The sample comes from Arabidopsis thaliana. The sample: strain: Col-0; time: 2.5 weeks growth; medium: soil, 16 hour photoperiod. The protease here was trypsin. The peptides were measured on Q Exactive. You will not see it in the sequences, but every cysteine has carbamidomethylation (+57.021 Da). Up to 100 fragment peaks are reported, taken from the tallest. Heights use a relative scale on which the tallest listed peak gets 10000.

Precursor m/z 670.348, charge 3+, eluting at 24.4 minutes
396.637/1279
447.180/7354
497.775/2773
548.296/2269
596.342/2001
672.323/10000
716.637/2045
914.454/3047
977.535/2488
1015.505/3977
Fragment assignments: y4 447.180, b9^2 497.775, b10^2 548.296, y6 672.323, y8 914.454, y9 1015.505
Rank 1: GDHKEKISVTLEPKPDES (confidence 0.60); alternatively another sequence or form (confidence 0.40)
Measured neutral mass: 2008.022 Da